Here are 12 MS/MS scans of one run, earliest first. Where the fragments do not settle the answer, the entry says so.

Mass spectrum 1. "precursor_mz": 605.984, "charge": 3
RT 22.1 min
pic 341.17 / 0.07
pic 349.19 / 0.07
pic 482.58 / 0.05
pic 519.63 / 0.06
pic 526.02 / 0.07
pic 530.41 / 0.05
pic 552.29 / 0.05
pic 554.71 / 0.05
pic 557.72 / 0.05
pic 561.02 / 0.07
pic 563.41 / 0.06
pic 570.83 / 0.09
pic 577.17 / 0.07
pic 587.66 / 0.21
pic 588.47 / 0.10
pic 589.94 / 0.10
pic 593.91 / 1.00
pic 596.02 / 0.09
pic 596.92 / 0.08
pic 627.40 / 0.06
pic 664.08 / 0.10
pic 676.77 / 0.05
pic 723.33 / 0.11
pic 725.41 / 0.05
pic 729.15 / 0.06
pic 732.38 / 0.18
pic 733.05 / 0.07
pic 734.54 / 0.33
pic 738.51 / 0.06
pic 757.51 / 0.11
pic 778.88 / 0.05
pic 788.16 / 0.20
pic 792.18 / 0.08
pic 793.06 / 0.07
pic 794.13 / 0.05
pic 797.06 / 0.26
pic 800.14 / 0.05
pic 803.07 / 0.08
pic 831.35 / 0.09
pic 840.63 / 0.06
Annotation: y3 (349.19); y5 (563.41); y7 (757.51); y13^2 (664.08); y14^2 (732.38); y15^2 (797.06); b10^2 (530.41); b12^2 (627.40); b14^2 (734.54); b15^2 (803.07); b16^2 (831.35); y14-H2O^2 (723.33); y15-H2O^2 or b7 (788.16)
Candidate peptides: {"SK(+8)EHANIGTIGHVDHGK(+8)": 0.99}

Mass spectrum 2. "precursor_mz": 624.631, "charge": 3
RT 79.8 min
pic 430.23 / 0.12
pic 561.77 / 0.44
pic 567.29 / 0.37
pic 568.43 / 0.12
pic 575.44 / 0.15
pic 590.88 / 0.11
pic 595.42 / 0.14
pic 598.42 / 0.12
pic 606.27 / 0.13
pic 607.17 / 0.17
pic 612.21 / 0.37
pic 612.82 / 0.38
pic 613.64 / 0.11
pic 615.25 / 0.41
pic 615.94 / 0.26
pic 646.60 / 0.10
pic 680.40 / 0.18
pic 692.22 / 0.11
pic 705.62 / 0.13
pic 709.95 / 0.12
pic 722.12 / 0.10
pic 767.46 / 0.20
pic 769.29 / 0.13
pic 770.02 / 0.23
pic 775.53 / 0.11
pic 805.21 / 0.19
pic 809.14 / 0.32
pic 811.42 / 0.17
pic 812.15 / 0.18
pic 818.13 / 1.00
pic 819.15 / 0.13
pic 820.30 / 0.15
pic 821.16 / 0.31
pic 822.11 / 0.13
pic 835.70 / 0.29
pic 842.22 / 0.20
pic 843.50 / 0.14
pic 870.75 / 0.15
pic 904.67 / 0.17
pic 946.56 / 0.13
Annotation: y4 (430.23); y5 (567.29); y6 (680.40); y7 (843.50); y11^2 (595.42); y13^2 (709.95); y14^2 (767.46); y15^2 (818.13); b13^2 (722.12)
Candidate peptides: {"TK(+8)TDNDAFGAYLHMGGR(+10)": 0.99}

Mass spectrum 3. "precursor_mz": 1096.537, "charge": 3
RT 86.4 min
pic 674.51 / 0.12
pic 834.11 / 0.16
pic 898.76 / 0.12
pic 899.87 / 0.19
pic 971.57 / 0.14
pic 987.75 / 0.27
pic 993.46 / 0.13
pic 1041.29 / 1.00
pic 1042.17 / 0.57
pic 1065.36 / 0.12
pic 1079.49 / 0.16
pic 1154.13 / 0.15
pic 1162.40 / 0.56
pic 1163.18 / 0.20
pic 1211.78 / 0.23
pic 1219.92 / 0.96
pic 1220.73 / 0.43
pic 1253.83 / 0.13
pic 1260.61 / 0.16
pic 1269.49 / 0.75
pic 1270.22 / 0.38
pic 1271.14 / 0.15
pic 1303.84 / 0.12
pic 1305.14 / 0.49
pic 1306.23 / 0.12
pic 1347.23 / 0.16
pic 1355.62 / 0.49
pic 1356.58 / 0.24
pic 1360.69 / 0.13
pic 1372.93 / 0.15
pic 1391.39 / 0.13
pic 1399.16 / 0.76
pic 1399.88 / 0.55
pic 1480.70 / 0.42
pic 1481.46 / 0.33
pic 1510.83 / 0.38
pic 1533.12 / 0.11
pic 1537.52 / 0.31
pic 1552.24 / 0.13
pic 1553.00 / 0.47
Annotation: y12^2 (674.51); y16^2 (899.87); y19^2 (1041.29); y21^2 (1162.40); y22^2 (1219.92); y23^2 (1269.49); y24^2 (1305.14); y25^2 (1355.62); y26^2 (1399.16); y27^2 (1480.70); b10 (1079.49); b25-H2O^2 (1372.93)
Candidate peptides: {"SQIYSTAVDNQPSVDVHVLQGER(+10)PMAADNK(+8)": 0.90}

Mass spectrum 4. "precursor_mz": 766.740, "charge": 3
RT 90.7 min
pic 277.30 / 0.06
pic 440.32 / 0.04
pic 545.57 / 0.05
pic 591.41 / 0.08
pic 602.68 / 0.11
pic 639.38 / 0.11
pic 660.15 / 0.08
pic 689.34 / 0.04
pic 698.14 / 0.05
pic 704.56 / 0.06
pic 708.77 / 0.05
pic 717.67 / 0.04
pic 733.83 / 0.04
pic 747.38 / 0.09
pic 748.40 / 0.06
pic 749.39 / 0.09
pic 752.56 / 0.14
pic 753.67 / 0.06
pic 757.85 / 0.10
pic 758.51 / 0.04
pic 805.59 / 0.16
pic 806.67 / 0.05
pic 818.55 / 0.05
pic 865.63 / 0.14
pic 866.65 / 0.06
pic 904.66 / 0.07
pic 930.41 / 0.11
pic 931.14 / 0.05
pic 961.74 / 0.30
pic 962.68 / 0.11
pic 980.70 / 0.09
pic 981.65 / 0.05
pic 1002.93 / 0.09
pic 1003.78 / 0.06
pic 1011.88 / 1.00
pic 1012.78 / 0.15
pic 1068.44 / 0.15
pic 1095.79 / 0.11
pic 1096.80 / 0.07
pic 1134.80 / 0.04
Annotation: y6 (591.41); y7 (704.56); y8 (805.59); y9 (904.66); y10 (961.74); y11^2 (545.57); y12^2 (602.68); y13^2 (660.15); y14^2 (717.67); y18^2 (930.41); y19^2 (1011.88); y20^2 (1068.44); b2 (277.30); b3 (440.32); b5 (639.38); b6 (752.56); b7 (865.63); b8 (980.70); b9 (1095.79); b12^2 (698.14); b13^2 (747.38); b6+i (753.67); y8+i (806.67); b7+i (866.65); b8+i (981.65); b9+i (1096.80)
Candidate peptides: {"(+26)-HIYAQIIDDNKGVTLAQASSK": 0.85}

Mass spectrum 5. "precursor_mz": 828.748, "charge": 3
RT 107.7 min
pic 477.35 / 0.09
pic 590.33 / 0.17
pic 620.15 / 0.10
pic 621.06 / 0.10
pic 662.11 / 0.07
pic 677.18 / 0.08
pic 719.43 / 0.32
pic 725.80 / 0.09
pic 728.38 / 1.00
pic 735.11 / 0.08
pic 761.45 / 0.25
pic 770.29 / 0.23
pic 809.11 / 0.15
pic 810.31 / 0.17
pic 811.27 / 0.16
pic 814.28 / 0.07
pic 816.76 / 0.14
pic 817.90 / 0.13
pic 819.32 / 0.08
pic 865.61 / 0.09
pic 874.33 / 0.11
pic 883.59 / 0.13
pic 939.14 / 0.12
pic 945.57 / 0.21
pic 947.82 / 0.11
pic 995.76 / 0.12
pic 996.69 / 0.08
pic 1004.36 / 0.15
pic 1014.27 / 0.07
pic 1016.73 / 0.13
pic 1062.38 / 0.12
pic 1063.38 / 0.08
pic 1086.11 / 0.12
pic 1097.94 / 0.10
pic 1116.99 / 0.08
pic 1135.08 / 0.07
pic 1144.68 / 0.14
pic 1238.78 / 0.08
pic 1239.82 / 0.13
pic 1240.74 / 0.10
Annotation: y3 (477.35); y4 (590.33); y5 (719.43); y7 (945.57); y8 (1016.73); y9 (1144.68); y17^2 (1014.27); y19^2 (1135.08); b13^2 (735.11); b14^2 (770.29); b16^2 (883.59); b19^2 (1086.11); b12-H2O^2 (662.11); b14-H2O^2 (761.45); b17-H2O^2 (939.14); b18-H2O^2 (995.76)
Candidate peptides: {"NTLEK(+8)DGTENTEQALLEIYER(+10)": 0.99}

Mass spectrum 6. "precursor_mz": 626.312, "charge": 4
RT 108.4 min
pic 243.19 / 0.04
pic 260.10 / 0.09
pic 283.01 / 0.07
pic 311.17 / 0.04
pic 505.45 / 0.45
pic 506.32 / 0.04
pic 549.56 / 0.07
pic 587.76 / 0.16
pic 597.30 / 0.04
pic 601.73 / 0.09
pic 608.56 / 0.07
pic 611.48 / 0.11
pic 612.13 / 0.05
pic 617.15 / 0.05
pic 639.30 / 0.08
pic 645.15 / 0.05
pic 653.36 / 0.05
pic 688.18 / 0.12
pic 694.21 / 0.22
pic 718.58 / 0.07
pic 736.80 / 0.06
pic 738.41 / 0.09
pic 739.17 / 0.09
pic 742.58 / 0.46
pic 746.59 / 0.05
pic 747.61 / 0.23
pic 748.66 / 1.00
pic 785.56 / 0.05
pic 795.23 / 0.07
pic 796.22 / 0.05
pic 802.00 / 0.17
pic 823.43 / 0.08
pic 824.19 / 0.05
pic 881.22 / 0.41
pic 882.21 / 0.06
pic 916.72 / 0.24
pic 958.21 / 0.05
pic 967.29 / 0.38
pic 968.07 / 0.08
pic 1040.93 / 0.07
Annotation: y6 (718.58); y8^2 (505.45); y11^2 (688.18); y13^2 (795.23); y14^2 (823.43); y14^3 (549.56); y15^2 (881.22); y15^3 (587.76); y16^2 (916.72); y17^2 (967.29); y18^2 (1040.93); y18^3 (694.21); y20^3 (802.00); b13^2 (747.61); y17-H2O^2 (958.21); b5-H2O (653.36); b2 or y2 (260.10); y12^2 or b13-H2O^2 (738.41); y19^3 or b19^3 (748.66)
Candidate peptides: {"VC(cam)YFTAN(deam)GITHIDYKDTELLK": 0.95}

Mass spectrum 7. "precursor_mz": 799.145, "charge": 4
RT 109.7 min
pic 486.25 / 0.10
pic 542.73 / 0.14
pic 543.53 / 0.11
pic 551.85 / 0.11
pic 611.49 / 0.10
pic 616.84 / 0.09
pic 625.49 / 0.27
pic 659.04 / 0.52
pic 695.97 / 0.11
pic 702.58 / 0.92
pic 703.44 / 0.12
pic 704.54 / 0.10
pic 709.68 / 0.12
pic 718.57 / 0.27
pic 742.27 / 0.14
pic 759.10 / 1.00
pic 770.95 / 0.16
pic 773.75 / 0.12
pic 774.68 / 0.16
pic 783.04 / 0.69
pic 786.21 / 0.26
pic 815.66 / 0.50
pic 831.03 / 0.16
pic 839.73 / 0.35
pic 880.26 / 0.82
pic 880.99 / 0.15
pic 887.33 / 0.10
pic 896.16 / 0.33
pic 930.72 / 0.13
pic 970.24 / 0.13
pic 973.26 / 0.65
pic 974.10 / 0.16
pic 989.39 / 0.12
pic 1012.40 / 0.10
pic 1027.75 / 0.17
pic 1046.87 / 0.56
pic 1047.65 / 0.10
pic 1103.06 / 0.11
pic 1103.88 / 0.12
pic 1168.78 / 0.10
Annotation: y13^2 (702.58); y14^2 (759.10); y15^2 (815.66); y16^2 (880.26); y17^2 (973.26); y18^2 (1046.87); y19^2 (1103.06); b10 (989.39); b11^2 (551.85); b12^2 (625.49); b13^2 (718.57); b14^2 (783.04); b15^2 (839.73); b16^2 (896.16); y12^2 or b18^3 (659.04)
Candidate peptides: {"NN(deam)GGGHLNHSLFWELLSPNSEEKGTVVEK": 0.65, "NNGGGHLN(deam)HSLFWELLSPNSEEKGTVVEK": 0.10, "N(deam)NGGGHLNHSLFWELLSPNSEEKGTVVEK": 0.10}
These differ only in where the modification sits.

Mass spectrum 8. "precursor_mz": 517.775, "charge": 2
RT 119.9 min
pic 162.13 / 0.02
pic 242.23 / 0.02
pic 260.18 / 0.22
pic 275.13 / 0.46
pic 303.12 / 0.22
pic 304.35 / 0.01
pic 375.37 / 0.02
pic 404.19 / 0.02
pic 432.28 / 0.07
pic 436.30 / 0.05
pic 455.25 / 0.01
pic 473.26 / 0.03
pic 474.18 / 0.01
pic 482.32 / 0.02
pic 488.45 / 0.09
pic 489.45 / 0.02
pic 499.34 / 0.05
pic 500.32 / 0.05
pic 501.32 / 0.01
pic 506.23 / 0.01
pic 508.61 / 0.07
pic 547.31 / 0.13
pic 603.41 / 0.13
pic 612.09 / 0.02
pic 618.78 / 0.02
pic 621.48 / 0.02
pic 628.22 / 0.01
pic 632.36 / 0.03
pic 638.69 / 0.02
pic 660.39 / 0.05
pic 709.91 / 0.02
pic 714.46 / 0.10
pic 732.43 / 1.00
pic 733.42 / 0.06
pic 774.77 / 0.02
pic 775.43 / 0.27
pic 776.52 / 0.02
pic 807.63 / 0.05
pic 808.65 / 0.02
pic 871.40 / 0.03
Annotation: nothing assigned
Candidate peptides: no peptide assigned

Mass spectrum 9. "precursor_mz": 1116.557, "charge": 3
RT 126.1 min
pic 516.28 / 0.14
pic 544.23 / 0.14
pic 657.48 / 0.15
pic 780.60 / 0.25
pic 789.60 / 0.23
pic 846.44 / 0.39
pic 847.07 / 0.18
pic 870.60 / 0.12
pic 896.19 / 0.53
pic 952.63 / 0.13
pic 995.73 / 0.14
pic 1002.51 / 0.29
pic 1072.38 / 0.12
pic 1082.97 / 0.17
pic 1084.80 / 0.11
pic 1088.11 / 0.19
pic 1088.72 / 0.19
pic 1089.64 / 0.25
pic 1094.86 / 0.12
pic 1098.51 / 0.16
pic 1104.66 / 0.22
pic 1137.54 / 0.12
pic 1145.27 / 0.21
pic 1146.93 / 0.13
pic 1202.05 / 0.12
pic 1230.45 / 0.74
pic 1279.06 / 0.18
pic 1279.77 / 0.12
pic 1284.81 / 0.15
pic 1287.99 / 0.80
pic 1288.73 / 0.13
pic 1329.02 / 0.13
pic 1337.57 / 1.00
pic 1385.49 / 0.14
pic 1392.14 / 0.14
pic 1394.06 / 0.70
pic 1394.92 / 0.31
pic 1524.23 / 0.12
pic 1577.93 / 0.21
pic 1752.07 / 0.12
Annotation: y13^2 (789.60); y14^2 (846.44); y15^2 (896.19); y16^2 (952.63); y17^2 (1002.51); y19^2 (1088.11); y20^2 (1145.27); y21^2 (1202.05); y22^2 (1230.45); y23^2 (1287.99); y24^2 (1337.57); y25^2 (1394.06); y27^2 (1524.23); b5-NH3 (544.23); b26-H2O^2 (1392.14); y6 or y13-H2O^2 (780.60); y13 or b29-H2O^2 (1577.93)
Candidate peptides: {"QGDM(ox)IIVDGLNGDVIVNPTEDELIAYQDKR as its M+1 isotope": 0.65, "QGDM(ox)IIVDGLN(deam)GDVIVNPTEDELIAYQDKR": 0.15, "QGDM(ox)IIVDGLNGDVIVN(deam)PTEDELIAYQDKR": 0.10}
The extra dalton could be deamidation or an isotope peak.

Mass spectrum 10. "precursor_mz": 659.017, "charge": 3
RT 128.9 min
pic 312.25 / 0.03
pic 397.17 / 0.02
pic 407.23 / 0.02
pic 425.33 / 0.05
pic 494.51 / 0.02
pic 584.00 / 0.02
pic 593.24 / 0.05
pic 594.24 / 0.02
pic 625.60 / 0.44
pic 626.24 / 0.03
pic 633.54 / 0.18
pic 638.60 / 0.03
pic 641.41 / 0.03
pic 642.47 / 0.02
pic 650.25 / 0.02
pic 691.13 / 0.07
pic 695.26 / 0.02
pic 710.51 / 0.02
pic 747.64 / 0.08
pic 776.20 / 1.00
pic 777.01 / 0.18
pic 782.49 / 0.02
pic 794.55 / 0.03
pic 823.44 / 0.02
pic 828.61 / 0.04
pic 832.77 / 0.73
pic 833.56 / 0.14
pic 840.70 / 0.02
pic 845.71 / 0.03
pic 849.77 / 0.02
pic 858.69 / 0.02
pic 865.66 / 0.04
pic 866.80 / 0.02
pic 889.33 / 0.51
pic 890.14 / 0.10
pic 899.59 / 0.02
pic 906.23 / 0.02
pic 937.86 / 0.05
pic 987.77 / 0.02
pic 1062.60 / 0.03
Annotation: y8^2 (584.00); y9^2 (633.54); y10^2 (691.13); y11^2 (747.64); y12^2 (776.20); y13^2 (832.77); y14^2 (889.33); y15^2 (937.86); y15^3 (625.60); b3 (312.25); b4 (425.33); b7 (710.51); b14^2 (858.69); b4-H2O (407.23)
Candidate peptides: {"TPILGLDVWEH(cam)AYYLK": 0.55, "TPILGLDVWE(cam)HAYYLK": 0.15}
These differ only in where the modification sits.

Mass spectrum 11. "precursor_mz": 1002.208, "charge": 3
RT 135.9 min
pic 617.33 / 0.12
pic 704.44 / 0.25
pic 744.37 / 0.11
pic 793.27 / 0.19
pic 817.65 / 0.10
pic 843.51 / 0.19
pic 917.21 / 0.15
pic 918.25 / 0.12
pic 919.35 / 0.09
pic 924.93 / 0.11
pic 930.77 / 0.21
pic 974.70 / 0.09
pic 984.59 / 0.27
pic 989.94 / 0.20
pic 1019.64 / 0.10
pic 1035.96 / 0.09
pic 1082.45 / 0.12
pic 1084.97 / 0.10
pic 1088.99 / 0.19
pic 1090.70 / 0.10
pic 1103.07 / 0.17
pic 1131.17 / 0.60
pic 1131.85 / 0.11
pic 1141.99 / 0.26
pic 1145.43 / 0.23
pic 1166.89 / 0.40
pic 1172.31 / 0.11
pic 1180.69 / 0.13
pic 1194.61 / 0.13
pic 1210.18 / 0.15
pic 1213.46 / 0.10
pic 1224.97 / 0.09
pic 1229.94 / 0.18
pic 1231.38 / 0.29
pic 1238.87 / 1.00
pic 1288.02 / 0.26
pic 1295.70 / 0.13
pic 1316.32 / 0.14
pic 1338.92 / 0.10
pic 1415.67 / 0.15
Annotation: y6 (617.33); y7 (704.44); y8 (817.65); y10 (1019.64); y11 (1090.70); b14^2 (744.37); b23^2 (1194.61); b28^2 (1415.67)
Candidate peptides: {"KLQTLVDVGLGYVTLGQQATTLSGGEAQR as its M+1 isotope": 0.80}

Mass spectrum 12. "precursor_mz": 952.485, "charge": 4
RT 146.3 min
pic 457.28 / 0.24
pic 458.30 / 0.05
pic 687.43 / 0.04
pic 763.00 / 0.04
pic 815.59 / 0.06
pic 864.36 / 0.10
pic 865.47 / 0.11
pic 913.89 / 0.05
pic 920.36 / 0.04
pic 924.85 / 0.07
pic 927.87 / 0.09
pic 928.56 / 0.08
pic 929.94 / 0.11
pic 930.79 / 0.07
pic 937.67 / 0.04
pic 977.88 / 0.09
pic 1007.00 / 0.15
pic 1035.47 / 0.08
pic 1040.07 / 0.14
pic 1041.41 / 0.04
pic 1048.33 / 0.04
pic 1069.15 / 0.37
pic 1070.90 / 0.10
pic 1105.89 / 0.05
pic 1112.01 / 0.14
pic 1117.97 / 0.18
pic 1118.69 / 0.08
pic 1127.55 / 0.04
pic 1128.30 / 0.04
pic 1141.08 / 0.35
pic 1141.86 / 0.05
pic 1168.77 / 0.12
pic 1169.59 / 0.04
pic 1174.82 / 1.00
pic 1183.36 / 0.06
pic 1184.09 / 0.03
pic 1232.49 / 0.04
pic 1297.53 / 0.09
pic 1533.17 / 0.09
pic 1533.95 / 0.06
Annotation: nothing assigned
Candidate peptides: unknown

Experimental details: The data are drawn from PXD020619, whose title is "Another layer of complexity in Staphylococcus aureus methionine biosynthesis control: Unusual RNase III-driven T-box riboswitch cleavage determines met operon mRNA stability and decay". Source organism: Staphylococcus aureus subsp. aureus str. Newman. For digestion, trypsin was used. Fragmentation type: CID. The fragment scans are low resolution (about ±0.5 m/z).